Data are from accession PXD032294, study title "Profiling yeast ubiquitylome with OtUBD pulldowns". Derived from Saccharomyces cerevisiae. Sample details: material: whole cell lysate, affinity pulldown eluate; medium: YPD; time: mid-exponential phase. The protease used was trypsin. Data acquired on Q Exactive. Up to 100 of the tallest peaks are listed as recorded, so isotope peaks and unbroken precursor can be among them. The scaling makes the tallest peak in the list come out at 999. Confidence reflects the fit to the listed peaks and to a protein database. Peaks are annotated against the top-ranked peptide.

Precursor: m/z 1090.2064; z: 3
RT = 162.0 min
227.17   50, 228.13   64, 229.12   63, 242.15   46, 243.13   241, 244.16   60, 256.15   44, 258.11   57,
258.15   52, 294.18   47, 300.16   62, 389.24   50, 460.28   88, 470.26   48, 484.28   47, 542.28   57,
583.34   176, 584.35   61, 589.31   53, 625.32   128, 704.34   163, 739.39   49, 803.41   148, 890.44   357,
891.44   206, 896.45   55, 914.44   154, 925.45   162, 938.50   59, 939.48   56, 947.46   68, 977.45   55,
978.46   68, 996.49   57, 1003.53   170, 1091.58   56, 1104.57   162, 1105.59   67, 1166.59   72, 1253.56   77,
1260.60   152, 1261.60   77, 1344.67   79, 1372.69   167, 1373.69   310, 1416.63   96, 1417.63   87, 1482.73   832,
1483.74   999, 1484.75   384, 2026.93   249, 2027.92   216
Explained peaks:
- b2, 243.13
- y2-18, 258.15
- int(LDA), 300.16
- y3, 389.24
- y4, 460.28
- b5, 542.28
- y5, 589.31
- b6-18, 625.32
- y6, 704.34
- y7, 803.41
- y8, 890.44
- y8 M+1, 891.44
- b9, 914.44
- y9, 1003.53
- y10, 1104.57
- y10 M+1, 1105.59
- y12, 1416.63
- y12 M+1, 1417.63
- y18, 2026.93
- y18 M+1, 2027.92
Ranking:
* EILDATAEALSKPSPSLEYC[Methylthio]TLSVDEALEK (0.90)
Elemental formula: C141H230N32O52S2; Precursor error: +6.0 ppm; Matched intensity: 38%; Bonds covered: 13 of 29; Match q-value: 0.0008; Measured neutral mass: 3267.597 Da